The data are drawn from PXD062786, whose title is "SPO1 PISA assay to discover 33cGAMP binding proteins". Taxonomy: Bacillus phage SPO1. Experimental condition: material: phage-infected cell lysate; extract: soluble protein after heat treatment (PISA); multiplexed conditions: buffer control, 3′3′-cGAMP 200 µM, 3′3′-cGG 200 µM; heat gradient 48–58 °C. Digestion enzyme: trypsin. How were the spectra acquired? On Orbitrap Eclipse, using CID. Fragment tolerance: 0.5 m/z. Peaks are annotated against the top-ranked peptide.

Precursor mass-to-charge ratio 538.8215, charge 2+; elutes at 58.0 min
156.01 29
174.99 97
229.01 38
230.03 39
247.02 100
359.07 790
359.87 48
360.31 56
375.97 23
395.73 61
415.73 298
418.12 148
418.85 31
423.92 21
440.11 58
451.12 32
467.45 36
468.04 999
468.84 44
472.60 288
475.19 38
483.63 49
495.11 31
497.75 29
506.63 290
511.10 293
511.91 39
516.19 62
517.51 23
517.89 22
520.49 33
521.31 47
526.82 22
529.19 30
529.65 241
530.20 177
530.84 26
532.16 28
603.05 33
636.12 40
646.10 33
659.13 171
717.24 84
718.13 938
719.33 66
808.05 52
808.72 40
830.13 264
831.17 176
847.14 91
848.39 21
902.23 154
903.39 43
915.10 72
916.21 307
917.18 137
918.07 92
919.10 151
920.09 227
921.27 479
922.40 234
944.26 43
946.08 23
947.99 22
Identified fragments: 174.99 y1, 359.07 y3, 359.87 y3 iso1, 418.12 b1, 475.19 b2, 529.65 p-H2O^2, 532.16 b3, 603.05 b4, 659.13 y7, 718.13 b5, 902.23 b7, 903.39 b7 iso1
Peptide call: [+304.2071]-LGGADIAR (confidence 99%)
Modified residues: a TMTpro tag on the N-terminus
Error: -2.4 ppm
Explained intensity: 31%
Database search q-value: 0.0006
Observed mass: 1075.628 Da
Stretches of unproven order: I6-A7